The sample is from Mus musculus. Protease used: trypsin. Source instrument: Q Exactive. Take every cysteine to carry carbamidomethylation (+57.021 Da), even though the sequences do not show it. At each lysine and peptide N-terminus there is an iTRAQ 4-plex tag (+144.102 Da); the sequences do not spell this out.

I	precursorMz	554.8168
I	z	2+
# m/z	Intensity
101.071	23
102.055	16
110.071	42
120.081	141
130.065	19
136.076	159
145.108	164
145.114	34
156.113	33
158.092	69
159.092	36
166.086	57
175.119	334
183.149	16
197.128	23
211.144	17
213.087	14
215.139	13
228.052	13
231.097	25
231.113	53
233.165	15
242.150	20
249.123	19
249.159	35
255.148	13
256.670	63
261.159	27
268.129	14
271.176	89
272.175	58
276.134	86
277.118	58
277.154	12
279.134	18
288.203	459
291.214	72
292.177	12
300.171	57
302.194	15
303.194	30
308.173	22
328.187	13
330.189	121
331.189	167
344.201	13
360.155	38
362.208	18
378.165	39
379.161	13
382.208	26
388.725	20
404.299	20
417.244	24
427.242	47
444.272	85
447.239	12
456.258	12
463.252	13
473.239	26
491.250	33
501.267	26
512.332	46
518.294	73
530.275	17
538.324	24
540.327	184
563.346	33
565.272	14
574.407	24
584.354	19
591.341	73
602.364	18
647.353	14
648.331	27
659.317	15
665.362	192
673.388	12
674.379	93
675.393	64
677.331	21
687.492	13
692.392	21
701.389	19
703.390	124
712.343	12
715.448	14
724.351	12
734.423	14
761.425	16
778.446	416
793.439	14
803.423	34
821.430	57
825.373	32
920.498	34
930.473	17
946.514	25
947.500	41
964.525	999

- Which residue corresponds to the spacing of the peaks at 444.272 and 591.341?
  For a gap of 147.069, the match is phenylalanine (F), with residue mass 147.068.

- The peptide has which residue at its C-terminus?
  Arginine (R)

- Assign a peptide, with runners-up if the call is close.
  #1 WLFTEIR (confidence 99%)

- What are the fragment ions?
  288.203 [y2], 778.446 [y6], 175.119 [y1], 665.362 [y5], 331.189 [b1], 145.108 [tag ion], 120.081 [F immonium], 674.379 [b4-H2O], 271.176 [y2-NH3], 444.272 [b2], 518.294 [y4], 591.341 [b3], 158.092 [y1-NH3], 821.430 [b5], 231.113 [FT-H2O internal], 378.165 [FTE internal], 360.155 [FTE-H2O internal], 159.092 [W immonium], 803.423 [b5-H2O], 563.346 [a3], 491.250 [LFTE internal], 303.194 [a1], 261.159 [LF internal], 648.331 [y5-NH3], 501.267 [y4-NH3], 231.097 [TE internal], 417.244 [y3], 692.392 [b4], 249.123 [FT internal], 362.208 [LFT internal], 102.055 [E immonium], 761.425 [y6-NH3], 233.165 [LF-CO internal], 213.087 [TE-H2O internal], 793.439 [a5], 647.353 [y5-H2O]

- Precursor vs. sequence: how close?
  Computed m/z 554.8172, giving -0.7 ppm error.

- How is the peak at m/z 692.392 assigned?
  The peak at m/z 692.392 comes from b4, that is, the first 4 residues (WLFT), charge 1+.

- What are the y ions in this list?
  y1, y2, y3, y4, y5 and y6.